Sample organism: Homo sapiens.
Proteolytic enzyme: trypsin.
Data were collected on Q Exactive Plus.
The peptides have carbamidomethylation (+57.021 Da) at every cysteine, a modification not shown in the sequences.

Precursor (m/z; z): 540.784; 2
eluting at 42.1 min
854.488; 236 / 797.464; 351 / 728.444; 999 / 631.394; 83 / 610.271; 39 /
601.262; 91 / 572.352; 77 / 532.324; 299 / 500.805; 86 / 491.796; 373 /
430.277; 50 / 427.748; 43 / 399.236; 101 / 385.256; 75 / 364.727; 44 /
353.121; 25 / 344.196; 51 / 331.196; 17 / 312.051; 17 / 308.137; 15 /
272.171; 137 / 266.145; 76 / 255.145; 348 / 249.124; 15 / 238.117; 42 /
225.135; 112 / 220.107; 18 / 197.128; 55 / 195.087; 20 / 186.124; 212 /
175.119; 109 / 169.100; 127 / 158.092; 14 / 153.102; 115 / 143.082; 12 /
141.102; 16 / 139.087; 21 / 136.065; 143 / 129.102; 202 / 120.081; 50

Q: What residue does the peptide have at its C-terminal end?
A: Arginine, R.

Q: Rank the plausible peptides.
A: {"KGS[Phospho]PVFLPR": "99%"}

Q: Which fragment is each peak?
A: y1 at 175.119 | y2 at 272.171 | y3 at 385.256 | y4 at 532.324 | y5 at 631.394 | y6 at 728.444 | y6 2+ at 364.727 | b2 at 186.124 | b3 at 353.121 | y1-NH3 at 158.092 | y7-H3PO4 at 797.464 | y7-H3PO4 2+ at 399.236 | y8-H3PO4 at 854.488 | y8-H3PO4 2+ at 427.748 | b3-H3PO4 at 255.145 | precursor-H3PO4 2+ at 491.796 | int PV at 197.128 | int PVF at 344.196 | imm(F) at 120.081

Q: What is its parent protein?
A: Cyclin-dependent kinase 12 (CDK12, Q9NYV4), residues 421 to 429.

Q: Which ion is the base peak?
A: At m/z 728.444 the ion is y6, which denotes the last 6 residues (PVFLPR), charge 1+.

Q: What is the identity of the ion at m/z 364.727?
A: The peak at m/z 364.727 belongs to y6 2+, i.e. the last 6 residues (PVFLPR), charge 2+.